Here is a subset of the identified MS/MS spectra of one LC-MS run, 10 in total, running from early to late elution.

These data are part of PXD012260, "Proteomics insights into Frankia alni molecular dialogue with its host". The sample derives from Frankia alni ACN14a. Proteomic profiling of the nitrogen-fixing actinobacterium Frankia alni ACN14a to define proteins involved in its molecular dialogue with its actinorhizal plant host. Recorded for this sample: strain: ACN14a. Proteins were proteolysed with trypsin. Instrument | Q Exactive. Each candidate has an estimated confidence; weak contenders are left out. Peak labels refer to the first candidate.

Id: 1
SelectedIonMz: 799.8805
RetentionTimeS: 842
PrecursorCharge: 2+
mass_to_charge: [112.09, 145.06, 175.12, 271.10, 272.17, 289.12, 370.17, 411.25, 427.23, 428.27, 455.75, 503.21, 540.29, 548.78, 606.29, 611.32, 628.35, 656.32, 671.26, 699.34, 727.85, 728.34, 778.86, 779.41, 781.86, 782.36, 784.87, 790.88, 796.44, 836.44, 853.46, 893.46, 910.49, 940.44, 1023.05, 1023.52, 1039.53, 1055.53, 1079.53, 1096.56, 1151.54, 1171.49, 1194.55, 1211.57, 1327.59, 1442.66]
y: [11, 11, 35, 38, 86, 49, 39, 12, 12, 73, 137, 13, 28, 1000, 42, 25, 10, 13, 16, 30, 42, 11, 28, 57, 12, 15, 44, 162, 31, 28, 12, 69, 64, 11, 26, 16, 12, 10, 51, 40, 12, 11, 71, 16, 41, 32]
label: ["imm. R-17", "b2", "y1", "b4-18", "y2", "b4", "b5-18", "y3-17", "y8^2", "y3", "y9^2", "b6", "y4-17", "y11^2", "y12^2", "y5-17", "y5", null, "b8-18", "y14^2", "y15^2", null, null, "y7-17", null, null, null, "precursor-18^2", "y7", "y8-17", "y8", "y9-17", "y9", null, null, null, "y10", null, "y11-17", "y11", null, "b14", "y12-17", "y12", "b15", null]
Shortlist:
1) SGGSVDGEGGPAAERPR	99%
Chemical formula: C63H103N23O26; Calculated monoisotopic mass: 1597.7445 Da

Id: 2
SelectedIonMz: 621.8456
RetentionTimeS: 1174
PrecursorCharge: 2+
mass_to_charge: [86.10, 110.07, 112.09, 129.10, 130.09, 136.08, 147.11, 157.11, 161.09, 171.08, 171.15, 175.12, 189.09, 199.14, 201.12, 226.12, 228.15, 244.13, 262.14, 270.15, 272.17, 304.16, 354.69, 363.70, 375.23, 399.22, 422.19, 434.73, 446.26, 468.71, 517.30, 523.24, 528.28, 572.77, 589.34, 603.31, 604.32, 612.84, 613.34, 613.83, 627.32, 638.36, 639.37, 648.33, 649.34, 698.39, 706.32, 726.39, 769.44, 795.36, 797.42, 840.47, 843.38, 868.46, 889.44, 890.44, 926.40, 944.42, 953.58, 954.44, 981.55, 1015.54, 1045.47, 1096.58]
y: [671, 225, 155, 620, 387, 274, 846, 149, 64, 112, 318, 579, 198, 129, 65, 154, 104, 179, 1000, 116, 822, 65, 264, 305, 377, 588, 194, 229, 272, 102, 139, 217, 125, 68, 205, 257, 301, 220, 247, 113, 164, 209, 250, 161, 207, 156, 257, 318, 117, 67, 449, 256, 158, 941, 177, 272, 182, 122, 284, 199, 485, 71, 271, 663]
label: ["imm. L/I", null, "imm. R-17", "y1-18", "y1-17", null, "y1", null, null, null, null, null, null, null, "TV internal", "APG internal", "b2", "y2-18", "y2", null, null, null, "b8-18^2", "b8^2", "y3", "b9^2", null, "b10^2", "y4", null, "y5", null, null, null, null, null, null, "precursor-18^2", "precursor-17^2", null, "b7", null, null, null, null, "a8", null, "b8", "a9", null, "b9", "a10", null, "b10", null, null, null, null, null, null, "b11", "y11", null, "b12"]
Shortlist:
1) RAPGSGTVAALDK	99%
Chemical formula: C52H91N17O18; Calculated monoisotopic mass: 1241.6728 Da

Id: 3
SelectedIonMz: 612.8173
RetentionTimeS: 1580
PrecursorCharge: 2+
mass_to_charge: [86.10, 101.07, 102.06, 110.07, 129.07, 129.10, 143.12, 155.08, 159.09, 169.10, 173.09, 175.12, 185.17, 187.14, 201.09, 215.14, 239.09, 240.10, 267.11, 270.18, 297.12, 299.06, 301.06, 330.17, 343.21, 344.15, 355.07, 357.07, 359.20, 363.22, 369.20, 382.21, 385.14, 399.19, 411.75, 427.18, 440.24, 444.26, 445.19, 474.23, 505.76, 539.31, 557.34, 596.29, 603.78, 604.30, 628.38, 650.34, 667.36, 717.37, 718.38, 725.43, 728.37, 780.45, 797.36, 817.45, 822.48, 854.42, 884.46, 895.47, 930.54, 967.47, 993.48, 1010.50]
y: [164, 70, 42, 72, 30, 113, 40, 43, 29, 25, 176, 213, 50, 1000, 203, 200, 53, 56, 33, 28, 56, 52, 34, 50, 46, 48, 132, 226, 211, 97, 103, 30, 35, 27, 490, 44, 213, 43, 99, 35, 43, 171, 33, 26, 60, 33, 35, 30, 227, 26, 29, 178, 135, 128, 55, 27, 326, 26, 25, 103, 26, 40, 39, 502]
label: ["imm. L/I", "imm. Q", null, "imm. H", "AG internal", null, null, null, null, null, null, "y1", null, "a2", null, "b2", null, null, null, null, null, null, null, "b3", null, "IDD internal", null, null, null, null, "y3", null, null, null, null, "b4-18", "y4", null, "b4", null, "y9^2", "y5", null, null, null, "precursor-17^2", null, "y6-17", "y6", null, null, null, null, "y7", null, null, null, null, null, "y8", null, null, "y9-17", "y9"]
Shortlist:
1) TIDDLQVAGHR	90%
Chemical formula: C51H85N17O18; Calculated monoisotopic mass: 1223.6258 Da
Apparently also in the isolation window: AESDPPALTPAR/2 at m/z 612.82, with 201.09 (b2) | 343.21 (y3) | 444.26 (y4) | 557.34 (y5) | 628.38 (y6) | 725.43 (y7) | 822.48 (y8)

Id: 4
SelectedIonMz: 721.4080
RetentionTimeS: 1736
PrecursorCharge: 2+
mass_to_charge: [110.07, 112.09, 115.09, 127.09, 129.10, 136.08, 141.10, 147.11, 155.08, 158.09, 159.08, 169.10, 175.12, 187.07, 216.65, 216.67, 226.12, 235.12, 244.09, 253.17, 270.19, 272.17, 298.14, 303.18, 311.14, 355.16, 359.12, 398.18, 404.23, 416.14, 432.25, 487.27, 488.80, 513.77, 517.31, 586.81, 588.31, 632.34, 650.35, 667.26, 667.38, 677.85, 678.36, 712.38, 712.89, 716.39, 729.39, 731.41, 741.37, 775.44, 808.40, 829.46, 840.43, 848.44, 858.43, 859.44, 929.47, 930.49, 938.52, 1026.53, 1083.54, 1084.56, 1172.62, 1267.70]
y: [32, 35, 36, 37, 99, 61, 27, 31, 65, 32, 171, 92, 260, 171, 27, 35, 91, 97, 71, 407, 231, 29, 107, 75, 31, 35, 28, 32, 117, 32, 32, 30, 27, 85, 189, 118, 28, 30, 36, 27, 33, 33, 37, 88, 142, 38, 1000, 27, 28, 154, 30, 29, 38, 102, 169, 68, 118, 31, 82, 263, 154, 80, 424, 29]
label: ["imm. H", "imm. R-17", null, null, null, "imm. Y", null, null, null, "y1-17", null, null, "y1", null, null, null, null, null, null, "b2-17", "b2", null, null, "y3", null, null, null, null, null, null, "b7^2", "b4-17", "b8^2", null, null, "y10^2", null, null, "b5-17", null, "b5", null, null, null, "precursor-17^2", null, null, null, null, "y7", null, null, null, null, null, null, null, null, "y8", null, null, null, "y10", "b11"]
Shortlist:
1) LRPHYPVLYAGR	99%
Chemical formula: C68H104N20O15; Calculated monoisotopic mass: 1440.7990 Da
Apparently also in the isolation window: DAGDGPAEPDITQR/2 at m/z 721.33, with 187.07 (b2) | 244.09 (b3) | 359.12 (b4) | 404.23 (y3) | 416.14 (b5) | 517.31 (y4) | 632.34 (y5) | 929.47 (y8) | 1026.53 (y9)

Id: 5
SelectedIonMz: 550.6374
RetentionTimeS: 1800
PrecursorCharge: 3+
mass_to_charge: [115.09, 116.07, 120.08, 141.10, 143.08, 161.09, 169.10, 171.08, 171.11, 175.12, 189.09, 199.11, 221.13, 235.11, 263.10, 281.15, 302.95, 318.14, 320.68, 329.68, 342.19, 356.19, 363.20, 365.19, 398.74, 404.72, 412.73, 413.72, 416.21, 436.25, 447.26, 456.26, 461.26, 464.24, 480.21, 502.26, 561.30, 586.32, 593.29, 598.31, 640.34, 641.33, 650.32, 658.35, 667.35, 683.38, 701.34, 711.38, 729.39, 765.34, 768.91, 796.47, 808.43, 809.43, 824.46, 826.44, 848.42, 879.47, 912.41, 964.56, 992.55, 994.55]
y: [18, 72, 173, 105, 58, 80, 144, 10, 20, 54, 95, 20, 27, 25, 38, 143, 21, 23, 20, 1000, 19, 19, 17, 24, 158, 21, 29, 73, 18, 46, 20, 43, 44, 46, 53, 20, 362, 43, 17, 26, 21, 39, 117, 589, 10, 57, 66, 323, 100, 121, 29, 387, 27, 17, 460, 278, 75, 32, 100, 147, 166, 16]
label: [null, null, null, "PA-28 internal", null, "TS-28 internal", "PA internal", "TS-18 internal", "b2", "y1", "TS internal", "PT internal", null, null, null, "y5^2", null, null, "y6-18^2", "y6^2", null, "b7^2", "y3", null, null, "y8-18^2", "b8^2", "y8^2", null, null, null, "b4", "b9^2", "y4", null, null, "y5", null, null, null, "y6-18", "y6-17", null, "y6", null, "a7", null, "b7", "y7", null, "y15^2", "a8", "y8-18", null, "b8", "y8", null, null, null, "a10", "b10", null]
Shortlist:
1) IGERPTGIPAPPTTSR	99%
Chemical formula: C71H120N22O23; Calculated monoisotopic mass: 1648.8897 Da

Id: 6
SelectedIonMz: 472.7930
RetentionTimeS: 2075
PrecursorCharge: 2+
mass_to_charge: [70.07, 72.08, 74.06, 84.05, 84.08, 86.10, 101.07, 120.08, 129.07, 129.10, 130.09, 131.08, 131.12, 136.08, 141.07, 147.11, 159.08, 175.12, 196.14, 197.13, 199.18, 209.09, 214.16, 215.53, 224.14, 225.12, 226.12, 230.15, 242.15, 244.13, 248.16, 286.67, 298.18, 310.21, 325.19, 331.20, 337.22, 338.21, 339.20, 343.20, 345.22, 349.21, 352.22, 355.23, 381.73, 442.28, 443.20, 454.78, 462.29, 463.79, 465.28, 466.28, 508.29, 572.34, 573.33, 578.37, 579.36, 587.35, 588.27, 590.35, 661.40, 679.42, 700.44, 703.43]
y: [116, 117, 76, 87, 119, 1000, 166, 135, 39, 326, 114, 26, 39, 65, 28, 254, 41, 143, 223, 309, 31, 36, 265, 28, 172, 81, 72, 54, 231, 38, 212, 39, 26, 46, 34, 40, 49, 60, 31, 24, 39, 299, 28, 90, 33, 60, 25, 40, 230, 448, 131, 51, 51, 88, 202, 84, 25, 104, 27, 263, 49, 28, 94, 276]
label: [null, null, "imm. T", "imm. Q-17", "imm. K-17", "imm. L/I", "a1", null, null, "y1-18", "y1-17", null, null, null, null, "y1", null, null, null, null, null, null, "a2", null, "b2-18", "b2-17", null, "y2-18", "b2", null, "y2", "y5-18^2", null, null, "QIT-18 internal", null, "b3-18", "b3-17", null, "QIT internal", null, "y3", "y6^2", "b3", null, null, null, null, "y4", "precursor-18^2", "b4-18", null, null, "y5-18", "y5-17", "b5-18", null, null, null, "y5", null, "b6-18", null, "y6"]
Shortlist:
1) QLIQITTK	99%
Chemical formula: C42H77N11O13; Calculated monoisotopic mass: 943.5702 Da

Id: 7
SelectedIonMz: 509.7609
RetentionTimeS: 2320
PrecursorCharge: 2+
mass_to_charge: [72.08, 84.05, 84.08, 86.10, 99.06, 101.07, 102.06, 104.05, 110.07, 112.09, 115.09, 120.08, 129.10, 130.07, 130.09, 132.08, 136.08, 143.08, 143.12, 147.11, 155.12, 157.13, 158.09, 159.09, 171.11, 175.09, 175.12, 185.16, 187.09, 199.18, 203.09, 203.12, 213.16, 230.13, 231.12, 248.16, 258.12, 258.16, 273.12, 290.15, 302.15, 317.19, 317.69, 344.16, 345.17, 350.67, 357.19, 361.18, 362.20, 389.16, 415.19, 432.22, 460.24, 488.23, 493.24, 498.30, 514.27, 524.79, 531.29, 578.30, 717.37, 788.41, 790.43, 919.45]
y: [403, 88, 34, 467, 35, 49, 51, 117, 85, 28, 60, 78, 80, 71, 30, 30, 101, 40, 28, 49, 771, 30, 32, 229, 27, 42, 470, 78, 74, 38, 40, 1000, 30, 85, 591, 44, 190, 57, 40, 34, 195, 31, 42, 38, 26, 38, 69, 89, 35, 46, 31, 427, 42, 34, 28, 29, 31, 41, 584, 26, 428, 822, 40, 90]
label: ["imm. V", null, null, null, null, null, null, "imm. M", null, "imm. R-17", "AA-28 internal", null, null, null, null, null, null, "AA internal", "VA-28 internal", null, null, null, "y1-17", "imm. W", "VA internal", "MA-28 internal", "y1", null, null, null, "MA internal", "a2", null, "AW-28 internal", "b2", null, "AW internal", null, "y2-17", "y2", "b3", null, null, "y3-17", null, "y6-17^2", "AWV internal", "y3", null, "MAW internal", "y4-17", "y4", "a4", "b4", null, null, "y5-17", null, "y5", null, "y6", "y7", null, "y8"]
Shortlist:
1) VMAWVAADR	99%
Chemical formula: C45H71N13O12S; Calculated monoisotopic mass: 1017.5066 Da

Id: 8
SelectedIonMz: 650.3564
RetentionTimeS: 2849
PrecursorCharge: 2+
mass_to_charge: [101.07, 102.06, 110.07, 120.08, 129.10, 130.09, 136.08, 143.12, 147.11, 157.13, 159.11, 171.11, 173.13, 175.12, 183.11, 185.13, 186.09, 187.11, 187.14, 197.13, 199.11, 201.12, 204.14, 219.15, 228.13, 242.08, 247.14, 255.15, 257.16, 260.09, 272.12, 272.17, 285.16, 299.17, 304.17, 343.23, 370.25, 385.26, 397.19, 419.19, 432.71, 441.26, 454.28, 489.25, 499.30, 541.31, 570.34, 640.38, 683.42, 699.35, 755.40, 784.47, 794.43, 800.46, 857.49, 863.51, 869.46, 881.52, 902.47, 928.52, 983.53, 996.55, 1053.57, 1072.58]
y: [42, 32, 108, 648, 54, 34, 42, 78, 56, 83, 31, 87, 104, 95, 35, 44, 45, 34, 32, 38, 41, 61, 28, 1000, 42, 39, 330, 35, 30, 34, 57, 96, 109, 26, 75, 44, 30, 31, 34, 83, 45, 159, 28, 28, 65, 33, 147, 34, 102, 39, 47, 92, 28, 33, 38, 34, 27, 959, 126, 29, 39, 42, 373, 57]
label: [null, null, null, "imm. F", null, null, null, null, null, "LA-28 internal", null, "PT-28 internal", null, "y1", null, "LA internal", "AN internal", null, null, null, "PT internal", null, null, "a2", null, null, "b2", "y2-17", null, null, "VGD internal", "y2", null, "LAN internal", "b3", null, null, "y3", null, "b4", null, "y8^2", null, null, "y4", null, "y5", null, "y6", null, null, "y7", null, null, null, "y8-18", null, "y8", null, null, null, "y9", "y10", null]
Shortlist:
1) FVGDPTLANLPR	99%
Chemical formula: C59H94N16O17; Calculated monoisotopic mass: 1298.6983 Da
Apparently also in the isolation window: GAVGIFDVSHLGK/2 at m/z 650.36, with 147.11 (y1) | 204.14 (y2) | 228.13 (b3) | 285.16 (b4) | 454.28 (y4) | 541.31 (y5) | 755.40 (y7) | 902.47 (y8) | 1072.58 (y10)

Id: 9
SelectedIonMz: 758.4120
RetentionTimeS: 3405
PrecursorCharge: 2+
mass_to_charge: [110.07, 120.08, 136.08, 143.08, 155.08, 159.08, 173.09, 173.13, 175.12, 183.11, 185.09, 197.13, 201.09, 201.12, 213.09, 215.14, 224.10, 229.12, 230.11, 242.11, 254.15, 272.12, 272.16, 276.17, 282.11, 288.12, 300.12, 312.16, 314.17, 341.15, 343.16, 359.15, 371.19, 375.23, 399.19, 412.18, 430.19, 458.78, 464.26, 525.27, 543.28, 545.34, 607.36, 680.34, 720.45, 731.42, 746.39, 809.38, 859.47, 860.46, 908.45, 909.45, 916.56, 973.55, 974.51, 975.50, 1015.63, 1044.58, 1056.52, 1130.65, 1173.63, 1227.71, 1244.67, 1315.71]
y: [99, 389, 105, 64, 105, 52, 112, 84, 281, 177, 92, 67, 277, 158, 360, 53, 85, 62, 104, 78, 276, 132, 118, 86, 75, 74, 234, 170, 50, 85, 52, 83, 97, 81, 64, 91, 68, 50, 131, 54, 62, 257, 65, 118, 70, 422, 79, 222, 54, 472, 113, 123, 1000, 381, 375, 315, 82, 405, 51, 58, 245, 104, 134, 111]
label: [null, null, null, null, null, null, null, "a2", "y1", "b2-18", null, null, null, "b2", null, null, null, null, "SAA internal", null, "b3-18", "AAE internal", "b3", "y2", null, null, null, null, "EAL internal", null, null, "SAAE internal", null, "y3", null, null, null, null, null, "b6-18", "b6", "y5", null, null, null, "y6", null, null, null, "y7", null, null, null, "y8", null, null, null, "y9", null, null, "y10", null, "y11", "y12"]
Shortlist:
1) LSAAEALEWGLVTR	99%
Chemical formula: C68H110N18O21; Calculated monoisotopic mass: 1514.8093 Da
Apparently also in the isolation window: ERIEAFLDPGSFVETDAFAR/3 at m/z 757.37, with 464.26 (y4) | 680.34 (y6) | 746.39 (b6) | 809.38 (y7) | 859.47 (b7) | 908.45 (y8)

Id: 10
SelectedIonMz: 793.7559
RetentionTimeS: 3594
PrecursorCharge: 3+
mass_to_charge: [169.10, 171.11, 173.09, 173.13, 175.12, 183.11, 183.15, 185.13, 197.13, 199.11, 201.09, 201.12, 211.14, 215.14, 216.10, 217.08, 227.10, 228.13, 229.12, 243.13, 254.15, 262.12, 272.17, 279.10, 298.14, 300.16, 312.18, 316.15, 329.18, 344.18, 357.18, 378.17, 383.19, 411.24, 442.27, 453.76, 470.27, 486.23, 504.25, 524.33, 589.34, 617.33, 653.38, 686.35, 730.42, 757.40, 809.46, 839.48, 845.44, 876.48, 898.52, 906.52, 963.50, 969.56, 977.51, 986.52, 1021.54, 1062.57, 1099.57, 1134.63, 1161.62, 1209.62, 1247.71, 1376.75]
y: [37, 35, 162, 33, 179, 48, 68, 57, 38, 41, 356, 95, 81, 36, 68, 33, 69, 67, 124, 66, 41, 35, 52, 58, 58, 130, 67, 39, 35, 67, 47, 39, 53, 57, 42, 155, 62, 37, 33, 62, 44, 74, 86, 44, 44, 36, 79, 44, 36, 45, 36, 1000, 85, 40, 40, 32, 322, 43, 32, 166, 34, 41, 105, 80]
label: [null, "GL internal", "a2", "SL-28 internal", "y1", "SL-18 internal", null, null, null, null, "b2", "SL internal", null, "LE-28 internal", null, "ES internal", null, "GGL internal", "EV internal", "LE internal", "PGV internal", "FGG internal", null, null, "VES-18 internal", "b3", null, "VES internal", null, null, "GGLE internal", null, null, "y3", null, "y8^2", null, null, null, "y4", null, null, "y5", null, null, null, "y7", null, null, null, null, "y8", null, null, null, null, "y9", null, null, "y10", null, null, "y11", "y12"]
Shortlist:
1) AEVESLFGGLELIDPGVELVHR	99%
Chemical formula: C107H171N27O34; Calculated monoisotopic mass: 2378.2482 Da